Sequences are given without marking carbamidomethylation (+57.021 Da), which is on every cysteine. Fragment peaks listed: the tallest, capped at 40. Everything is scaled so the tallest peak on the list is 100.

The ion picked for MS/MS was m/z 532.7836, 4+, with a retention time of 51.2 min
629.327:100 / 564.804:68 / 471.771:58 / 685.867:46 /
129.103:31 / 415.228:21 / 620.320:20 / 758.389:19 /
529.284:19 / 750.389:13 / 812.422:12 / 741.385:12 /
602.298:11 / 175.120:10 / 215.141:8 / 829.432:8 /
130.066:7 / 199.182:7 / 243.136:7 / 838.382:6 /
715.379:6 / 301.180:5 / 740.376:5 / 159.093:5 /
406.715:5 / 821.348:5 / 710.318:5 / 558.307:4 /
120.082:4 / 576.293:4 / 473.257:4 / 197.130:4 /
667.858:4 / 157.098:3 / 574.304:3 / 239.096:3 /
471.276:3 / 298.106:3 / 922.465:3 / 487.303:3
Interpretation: GVKWSAELEADLPRSWQR 0.99
Mods: none
Calculated mass: 2127.0861 Da
Backbone bonds with an ion: 13 of 17
Source protein: tRNA wybutosine-synthesizing protein 2 homolog (TRMT12, Q53H54)
Organism: Homo sapiens
Neutral mass: 2127.105 Da
What each peak is: 629.327 (y10++) | 564.804 (y9++) | 471.771 (y7++) | 685.867 (y11++) | 129.103 (a2) | 415.228 (y6++) | 620.320 (y10-H2O++) | 758.389 (b7) | 529.284 (y8++) | 750.389 (y12++) | 812.422 (y6-NH3) | 741.385 (y12-H2O++) | 175.120 (y1) | 215.141 (EL-CO internal) | 829.432 (y14++) | 243.136 (EL internal) | 740.376 (b7-H2O) | 159.093 (imm. W) | 406.715 (y6-NH3++) | 558.307 (b5) | 576.293 (y4) | 473.257 (KWSA internal) | 157.098 (b2) | 471.276 (b4) | 922.465 (y15++)

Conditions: The sample was prepared from Homo sapiens. Digest: trypsin. Fragmented using HCD.